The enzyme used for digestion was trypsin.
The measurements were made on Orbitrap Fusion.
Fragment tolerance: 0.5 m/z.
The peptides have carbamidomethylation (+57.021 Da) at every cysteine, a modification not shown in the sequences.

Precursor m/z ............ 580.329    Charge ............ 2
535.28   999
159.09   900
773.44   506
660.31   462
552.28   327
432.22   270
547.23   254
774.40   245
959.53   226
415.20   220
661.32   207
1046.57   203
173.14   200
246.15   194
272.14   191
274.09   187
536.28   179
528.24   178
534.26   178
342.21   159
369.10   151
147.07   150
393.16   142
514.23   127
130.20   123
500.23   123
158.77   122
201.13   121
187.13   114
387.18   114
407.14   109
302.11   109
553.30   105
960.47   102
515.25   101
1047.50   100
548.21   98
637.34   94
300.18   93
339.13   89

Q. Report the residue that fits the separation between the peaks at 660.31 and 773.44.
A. Observed difference: 113.13. Matching residue: leucine or isoleucine (L/I). Residue mass: 113.08.

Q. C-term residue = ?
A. Lysine, written K.

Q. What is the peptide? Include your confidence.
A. LSWLLDWVK
P(correct): 99%

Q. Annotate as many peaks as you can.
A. 147.07 = y1 | 246.15 = y2 | 432.22 = y3 | 547.23 = y4 | 274.09 = y4(2+) | 660.31 = y5 | 773.44 = y6 | 959.53 = y7 | 1046.57 = y8 | 201.13 = b2 | 387.18 = b3 | 500.23 = b4 | 415.20 = y3-17 | 369.10 = b3-18 | 173.14 = a2 | 159.09 = immonium W | 548.21 = y4+i | 661.32 = y5+i | 774.40 = y6+i | 960.47 = y7+i | 1047.50 = y8+i

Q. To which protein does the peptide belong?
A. Glycerol kinase (glpK, Q10Y19), residues 144 to 152.